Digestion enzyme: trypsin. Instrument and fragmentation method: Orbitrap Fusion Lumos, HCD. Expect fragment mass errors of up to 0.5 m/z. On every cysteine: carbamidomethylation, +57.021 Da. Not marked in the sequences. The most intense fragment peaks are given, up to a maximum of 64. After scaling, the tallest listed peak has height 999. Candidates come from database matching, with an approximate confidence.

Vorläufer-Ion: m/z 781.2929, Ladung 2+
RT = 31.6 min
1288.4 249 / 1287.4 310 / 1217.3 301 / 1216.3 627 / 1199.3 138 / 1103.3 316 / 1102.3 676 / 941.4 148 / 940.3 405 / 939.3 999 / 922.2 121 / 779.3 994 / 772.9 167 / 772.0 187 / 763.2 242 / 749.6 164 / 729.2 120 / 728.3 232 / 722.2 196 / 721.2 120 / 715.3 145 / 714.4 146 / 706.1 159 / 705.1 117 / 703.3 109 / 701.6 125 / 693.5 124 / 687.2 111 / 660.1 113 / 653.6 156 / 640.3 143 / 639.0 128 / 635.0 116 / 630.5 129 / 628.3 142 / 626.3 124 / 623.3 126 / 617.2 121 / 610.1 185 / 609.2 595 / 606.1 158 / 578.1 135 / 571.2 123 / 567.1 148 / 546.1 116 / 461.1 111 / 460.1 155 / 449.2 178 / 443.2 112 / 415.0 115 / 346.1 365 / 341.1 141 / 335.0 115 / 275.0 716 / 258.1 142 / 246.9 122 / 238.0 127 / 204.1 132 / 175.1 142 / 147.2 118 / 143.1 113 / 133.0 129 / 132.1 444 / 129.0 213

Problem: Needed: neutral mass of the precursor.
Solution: A neutral mass of 1560.571 Da follows from (m/z − 1.00728) × 2.

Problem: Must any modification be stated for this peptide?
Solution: No, nothing to report.

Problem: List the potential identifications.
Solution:
1) NCANYCGICNCR (confidence 99%)

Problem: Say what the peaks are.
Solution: 175.1 = y1, 246.9 = a2, 258.1 = b2-NH3, 275.0 = b2, 335.0 = y2, 346.1 = b3, 449.2 = y3, 460.1 = b4, 606.1 = b5-NH3, 609.2 = y4, 610.1 = y4 iso1, 623.3 = b5, 722.2 = y5, 779.3 = y6, 939.3 = y7, 940.3 = y7 iso1, 1102.3 = y8, 1103.3 = y8 iso1, 1199.3 = y9-NH3 or a10, 1216.3 = y9, 1217.3 = y9 iso1, 1287.4 = y10, 1288.4 = y10 iso1

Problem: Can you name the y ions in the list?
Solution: y1, y2, y3, y4, y5, y6, y7, y8, y9 and y10.

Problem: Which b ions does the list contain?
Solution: b2, b3, b4 and b5.

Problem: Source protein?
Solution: ShKT domain-containing protein (A0A913XNP8), residues 123 to 134.

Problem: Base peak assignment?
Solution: m/z 939.3, ion y7, the last 7 residues (CGICNCR), charge 1+.